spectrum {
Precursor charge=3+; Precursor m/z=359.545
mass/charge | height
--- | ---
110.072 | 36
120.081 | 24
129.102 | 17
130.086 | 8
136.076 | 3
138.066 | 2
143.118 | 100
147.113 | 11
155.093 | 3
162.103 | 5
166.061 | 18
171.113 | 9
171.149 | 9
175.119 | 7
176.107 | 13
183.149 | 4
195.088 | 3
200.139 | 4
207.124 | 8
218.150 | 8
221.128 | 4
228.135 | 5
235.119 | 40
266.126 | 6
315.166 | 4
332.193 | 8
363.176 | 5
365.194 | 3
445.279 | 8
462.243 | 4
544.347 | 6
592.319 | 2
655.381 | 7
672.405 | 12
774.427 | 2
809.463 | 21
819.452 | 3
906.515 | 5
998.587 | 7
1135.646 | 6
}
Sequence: GIPHQVLNAK
Probability correct: 99%
PTMs: none
Monoisotopic mass: 1075.6138 Da
Share of listed intensity explained: 74%
Organism: Bacillus subtilis
Precursor neutral mass: 1075.613 Da
Assigned peaks: [(110.07, "imm. H"), (129.10, "y1-H2O"), (130.09, "y1-NH3"), (143.12, "a2"), (147.11, "y1"), (171.11, "b2"), (200.14, "y2-H2O"), (207.12, "internal-PH-CO"), (218.15, "y2"), (228.14, "internal-QV"), (235.12, "internal-PH"), (266.13, "internal-HQ"), (315.17, "y3-NH3"), (332.19, "y3"), (363.18, "internal-PHQ"), (365.19, "internal-HQV"), (445.28, "y4"), (462.24, "internal-PHQV"), (544.35, "y5"), (655.38, "y6-NH3"), (672.41, "y6"), (809.46, "y7"), (906.52, "y8")]

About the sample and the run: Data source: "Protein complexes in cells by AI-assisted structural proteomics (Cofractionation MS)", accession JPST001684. This sample is of Bacillus subtilis subsp. subtilis str. 168 origin. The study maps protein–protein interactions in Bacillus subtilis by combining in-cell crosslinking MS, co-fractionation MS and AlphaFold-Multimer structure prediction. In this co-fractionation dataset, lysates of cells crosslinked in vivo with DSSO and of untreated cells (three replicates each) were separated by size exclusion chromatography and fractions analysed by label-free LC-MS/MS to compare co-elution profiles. Recorded for this sample: strain: 168. Cleavage enzyme: trypsin. Analysis was carried out on Q Exactive.